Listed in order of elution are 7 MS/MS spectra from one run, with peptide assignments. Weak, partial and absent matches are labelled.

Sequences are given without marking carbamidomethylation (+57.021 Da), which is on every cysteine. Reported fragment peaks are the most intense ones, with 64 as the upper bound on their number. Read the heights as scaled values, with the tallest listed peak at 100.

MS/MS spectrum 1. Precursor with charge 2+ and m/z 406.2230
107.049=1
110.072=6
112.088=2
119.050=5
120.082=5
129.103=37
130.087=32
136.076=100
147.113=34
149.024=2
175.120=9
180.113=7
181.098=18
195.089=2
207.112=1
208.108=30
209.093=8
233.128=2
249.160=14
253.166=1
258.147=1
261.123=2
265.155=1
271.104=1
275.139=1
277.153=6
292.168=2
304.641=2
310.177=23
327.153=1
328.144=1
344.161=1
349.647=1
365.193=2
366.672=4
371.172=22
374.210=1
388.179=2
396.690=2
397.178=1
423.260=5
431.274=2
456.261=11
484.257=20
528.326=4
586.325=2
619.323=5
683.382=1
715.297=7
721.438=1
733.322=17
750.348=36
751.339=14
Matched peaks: -
Putative peptide: no confident match

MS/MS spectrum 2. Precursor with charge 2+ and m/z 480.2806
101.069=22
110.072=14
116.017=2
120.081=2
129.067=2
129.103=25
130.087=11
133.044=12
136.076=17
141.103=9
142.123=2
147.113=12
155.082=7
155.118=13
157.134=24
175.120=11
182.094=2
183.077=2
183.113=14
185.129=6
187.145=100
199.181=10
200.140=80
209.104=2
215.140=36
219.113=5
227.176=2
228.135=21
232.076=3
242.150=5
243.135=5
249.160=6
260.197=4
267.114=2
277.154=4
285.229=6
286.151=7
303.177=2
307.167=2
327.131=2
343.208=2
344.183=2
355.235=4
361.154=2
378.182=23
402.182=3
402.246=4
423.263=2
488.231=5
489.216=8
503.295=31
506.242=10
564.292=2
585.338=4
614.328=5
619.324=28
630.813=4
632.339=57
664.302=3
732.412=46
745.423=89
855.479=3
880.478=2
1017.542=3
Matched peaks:
ion	m/z
y1	175.120
a2	187.145
int(LI-CO)	199.181
b2	215.140
int(LI)	227.176
int(IE)	243.135
y2-NH3	286.151
y2	303.177
int(IET)	344.183
y3	402.246
y4	503.295
y5-H2O	614.328
y5	632.339
y6	745.423
Putative peptide: TLIETVQR
Probability correct: 95%
Probably mixed in: NIILQCAK [z=2] - y1 147.113, b2 228.135, y3 378.182, y4 506.242, y5 619.324, y6 732.412

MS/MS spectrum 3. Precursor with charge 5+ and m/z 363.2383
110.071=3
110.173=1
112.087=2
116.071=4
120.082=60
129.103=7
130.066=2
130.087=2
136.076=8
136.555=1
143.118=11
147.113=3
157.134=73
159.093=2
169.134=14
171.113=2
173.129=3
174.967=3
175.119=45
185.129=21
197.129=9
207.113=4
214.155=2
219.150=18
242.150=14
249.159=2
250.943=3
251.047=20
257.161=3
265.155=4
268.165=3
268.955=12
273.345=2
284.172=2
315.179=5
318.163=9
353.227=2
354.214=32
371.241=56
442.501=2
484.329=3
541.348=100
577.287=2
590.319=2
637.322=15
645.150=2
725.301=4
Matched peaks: -
Putative peptide: unknown

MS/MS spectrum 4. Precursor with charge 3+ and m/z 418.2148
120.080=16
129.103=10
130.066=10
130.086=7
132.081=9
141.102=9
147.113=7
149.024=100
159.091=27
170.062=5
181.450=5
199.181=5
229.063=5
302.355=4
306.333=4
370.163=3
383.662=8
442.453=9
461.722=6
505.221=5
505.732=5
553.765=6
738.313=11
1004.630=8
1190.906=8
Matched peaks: -
Putative peptide: no peptide assigned

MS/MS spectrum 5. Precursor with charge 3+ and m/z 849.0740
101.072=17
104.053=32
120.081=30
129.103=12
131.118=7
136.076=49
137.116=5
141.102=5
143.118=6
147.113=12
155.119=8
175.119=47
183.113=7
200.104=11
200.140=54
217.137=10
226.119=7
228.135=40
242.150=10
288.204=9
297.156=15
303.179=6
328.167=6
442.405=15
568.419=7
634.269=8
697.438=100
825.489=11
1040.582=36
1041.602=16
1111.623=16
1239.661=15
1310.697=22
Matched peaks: -
Putative peptide: unknown

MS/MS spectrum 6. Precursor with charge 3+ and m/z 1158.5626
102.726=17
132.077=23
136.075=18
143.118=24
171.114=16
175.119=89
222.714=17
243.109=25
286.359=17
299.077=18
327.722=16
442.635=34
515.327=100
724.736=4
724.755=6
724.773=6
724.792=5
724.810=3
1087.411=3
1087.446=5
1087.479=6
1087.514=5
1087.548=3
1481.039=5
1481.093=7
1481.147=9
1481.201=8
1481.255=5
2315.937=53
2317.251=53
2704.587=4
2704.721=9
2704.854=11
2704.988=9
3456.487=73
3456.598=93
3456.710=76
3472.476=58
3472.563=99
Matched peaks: -
Putative peptide: no peptide assigned

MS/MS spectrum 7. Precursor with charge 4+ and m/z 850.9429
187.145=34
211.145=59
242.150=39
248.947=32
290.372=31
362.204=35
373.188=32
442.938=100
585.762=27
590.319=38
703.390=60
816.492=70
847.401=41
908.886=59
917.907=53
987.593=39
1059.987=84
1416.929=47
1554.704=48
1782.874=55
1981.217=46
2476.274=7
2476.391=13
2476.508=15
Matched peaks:
ion	m/z
b2	211.145
y7	703.390
y8	816.492
Putative peptide: LPDSYHTAVKDIANQDNISINQFIVSAVAEK
Probability correct: 60%

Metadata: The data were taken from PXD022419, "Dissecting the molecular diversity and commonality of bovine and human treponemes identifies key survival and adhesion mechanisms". Sample details: material: cell pellet. Protein digestion was performed with trypsin. Instrument of acquisition: Q Exactive.